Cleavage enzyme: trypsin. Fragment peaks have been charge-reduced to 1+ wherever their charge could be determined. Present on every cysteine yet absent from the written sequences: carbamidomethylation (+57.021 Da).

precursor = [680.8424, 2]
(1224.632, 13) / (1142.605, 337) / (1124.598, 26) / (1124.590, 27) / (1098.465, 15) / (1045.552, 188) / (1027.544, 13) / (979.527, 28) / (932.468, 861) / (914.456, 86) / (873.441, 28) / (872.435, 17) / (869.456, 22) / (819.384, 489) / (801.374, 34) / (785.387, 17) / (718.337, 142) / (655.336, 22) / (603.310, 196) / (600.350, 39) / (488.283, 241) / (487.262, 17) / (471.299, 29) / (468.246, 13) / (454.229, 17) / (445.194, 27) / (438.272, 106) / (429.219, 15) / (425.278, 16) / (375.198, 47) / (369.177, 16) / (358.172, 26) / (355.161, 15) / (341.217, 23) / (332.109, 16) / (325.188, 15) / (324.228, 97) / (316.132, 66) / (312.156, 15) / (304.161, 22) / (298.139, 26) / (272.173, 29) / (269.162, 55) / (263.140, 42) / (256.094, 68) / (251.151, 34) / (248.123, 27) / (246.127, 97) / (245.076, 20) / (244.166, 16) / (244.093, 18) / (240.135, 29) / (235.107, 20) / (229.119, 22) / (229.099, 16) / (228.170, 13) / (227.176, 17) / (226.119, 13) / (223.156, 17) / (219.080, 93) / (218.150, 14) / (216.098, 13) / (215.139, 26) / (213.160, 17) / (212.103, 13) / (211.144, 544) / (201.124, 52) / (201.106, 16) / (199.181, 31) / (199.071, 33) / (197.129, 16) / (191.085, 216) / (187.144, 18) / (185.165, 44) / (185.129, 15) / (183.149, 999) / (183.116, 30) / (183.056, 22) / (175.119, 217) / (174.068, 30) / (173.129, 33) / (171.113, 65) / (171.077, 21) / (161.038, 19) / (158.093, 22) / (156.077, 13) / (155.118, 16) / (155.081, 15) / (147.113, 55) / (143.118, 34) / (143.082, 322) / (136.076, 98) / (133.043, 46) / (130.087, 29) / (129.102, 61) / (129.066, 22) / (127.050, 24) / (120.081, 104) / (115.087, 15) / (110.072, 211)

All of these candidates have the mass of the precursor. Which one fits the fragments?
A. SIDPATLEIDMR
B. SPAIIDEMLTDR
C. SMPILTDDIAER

C

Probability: 99%
Peaks accounted for: 175.119 y1+ | 304.161 y2+ | 375.198 y3+ | 488.283 y4+ | 603.310 y5+ | 718.337 y6+ | 819.384 y7+ | 932.468 y8+ | 1045.552 y9+ | 1142.605 y10+ | 219.080 b2+ | 316.132 b3+ | 429.219 b4+ | 158.093 y1-NH3+ | 358.172 y3-NH3+ | 801.374 y7-H2O+ | 914.456 y8-H2O+ | 1027.544 y9-H2O+ | 1124.598 y10-H2O+ | 191.085 a2+ | 183.149 int(PI-CO) | 185.129 int(IA) | 187.144 int(LT-CO) | 197.129 int(LT-H2O) | 199.181 int(IL-CO) | 201.106 int(MP-CO) | 201.124 int(DI-CO) | 211.144 int(PI) | 215.139 int(LT) | 227.176 int(IL) | 229.099 int(MP) | 229.119 int(DI) | 324.228 int(PIL) | 332.109 int(TDD) | 425.278 int(PILT) | 445.194 int(LTDD)